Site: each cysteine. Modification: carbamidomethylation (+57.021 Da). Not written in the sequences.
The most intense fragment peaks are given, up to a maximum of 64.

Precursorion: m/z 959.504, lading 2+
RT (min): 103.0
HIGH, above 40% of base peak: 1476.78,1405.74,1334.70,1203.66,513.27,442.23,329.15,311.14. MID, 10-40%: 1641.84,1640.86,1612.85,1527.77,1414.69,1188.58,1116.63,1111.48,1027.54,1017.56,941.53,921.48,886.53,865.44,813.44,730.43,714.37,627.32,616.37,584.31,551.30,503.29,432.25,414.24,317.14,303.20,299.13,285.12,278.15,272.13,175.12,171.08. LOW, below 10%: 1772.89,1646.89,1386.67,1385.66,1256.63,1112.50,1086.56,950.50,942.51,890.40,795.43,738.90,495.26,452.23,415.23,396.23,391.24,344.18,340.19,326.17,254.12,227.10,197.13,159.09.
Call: [Delta:H(2)C(2)]-SGTGIAAMSVMRPELIMK
Estimated probability: 90%
Theoretical neutral mass: 1916.9886 Da
Source protein: V-type proton ATPase proteolipid subunit (VATPc, Q1HQ99)
Position in protein: 35-52
Taxon: Bombyx mori
Order taken from the database: S1-G2, P13-E14, M17-K18
Peak annotations:
329.15	b4
1476.78	y13
1405.74	y12
513.27	b6
311.14	b4-H2O
1203.66	y10
442.23	b5
1334.70	y11
584.31	b7
278.15	y2
414.24	a5
1640.86	b16
272.13	b3
1188.58	b12
1527.77	b15
1116.63	y9
1017.56	y8
1612.85	a16
1414.69	b14
171.08	b2
886.53	y7
730.43	y6
227.10	internal PE
795.43	y14^2+
254.12	b3-H2O
495.26	b6-H2O
340.19	internal PEL
950.50	parent-H2O^2+
738.90	y13^2+
1646.89	y15
391.24	y3

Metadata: The sample derives from Bombyx mori. The proteins had been digested by trypsin. Instrument: Orbitrap Exploris 480, HCD.